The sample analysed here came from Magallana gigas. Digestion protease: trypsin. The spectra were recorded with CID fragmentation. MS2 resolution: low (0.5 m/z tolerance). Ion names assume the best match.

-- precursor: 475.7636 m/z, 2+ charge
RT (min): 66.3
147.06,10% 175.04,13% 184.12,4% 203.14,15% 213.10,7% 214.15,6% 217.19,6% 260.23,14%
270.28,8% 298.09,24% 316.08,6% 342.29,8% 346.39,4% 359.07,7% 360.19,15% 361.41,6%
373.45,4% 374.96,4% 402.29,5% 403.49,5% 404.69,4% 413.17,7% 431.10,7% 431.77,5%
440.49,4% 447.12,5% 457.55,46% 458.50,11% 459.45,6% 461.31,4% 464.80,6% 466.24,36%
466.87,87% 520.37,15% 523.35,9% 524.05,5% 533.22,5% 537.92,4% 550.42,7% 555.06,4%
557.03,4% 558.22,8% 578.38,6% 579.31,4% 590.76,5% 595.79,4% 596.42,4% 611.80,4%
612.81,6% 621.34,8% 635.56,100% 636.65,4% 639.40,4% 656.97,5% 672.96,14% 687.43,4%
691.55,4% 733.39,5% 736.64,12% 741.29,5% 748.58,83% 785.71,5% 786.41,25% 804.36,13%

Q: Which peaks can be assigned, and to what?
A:
y1	147.06
y2	260.23
y3	373.45
y4	520.37
y5	635.56
y6	748.58
b2	203.14
b3	316.08
b4	431.10
b5	578.38
b7	804.36
b3-H2O	298.09
b4-H2O	413.17
b7-H2O	786.41
a2	175.04
precursor-H2O++	466.87
y5 isotope	636.65

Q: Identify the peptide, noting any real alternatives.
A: DSLDFILK (99%)

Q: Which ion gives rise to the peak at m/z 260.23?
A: m/z 260.23 corresponds to y2, i.e. the last 2 residues (LK), charge 1+.

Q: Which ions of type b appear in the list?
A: b2, b3, b4, b5 and b7.